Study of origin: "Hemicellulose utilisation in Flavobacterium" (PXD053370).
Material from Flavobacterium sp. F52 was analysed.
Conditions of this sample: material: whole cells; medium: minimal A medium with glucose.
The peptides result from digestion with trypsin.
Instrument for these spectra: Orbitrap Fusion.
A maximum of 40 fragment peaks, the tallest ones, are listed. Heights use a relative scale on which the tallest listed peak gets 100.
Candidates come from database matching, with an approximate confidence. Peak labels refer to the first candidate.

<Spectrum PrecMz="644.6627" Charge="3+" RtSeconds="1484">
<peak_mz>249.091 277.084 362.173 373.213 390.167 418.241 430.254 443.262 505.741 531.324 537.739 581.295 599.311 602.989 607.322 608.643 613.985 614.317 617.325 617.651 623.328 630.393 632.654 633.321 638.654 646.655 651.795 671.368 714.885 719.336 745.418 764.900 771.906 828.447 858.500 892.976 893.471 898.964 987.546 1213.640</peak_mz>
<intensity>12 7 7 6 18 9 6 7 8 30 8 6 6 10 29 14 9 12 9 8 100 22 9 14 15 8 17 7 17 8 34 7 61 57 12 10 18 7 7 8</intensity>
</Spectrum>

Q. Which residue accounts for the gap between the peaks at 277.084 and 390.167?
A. Gap of 113.083 observed, consistent with residue mass 113.084 for leucine or isoleucine (L/I).

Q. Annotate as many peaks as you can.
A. [(418.241, "y(3) +DRK"), (531.324, "y(4) +L"), (630.393, "y(5) +V"), (745.418, "y(6) +D"), (373.213, "y(6)++"), (858.500, "y(7) +L"), (987.546, "y(8) +E"), (1213.640, "y(10) +PE"), (607.322, "y(10)++"), (671.368, "y(11)++ +K"), (714.885, "y(12)++ +S"), (771.906, "y(13)++ +N"), (828.447, "y(14)++ +I"), (892.976, "y(15)++ +E"), (277.084, "b(2) +M[+15.9949]E"), (390.167, "b(3) +I"), (719.336, "b(6) +NSK"), (537.739, "b(9)++ +PEE"), (651.795, "b(11)++ +LD"), (249.091, "a(2)"), (362.173, "a(3)"), (623.328, "precursor-CH4SO+++"), (638.654, "precursor-H2O+++"), (443.262, "int INSK"), (893.471, "y(15)++ isotope")]

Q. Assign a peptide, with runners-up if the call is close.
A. M[+15.9949]EINSKPEELDVLDRK, probability 0.99

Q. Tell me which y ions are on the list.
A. y3, y4, y5, y6, y7, y8, y10, y11, y12, y13, y14 and y15.

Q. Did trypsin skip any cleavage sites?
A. Cleavage was missed after R15, for a total of 1.